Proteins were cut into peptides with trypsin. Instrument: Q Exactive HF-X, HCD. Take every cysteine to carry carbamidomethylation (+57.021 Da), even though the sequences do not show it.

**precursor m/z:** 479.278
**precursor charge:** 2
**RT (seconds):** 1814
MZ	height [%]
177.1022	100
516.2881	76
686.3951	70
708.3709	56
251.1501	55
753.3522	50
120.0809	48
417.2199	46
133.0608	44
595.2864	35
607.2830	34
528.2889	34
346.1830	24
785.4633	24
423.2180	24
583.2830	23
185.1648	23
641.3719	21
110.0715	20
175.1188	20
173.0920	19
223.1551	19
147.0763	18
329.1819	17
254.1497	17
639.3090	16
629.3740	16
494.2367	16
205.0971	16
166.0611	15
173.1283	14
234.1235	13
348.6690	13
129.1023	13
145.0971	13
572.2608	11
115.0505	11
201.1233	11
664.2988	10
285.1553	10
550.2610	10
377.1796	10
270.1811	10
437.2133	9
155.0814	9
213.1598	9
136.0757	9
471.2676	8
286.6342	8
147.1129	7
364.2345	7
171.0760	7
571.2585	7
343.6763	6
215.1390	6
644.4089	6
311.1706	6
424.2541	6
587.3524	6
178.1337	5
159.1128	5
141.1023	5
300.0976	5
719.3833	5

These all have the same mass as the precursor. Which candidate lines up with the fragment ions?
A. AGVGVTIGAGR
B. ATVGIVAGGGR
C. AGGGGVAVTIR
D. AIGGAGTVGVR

Answer: B (ATVGIVAGGGR). Matched b and y ion counts: 2 for A, 9 for B, 1 for C and 1 for D.

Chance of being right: 0.99
Explained peaks: 175.1188 -> y_1, 346.1830 -> y_4, 417.2199 -> y_5, 516.2881 -> y_6, 629.3740 -> y_7, 686.3951 -> y_8, 785.4633 -> y_9, 173.0920 -> b_2, 329.1819 -> b_4, 155.0814 -> b_2-H2O, 254.1497 -> b_3-H2O, 311.1706 -> b_4-H2O, 424.2541 -> b_5-H2O, 145.0971 -> a_2, 270.1811 -> internal VGI, 285.1553 -> internal VAGG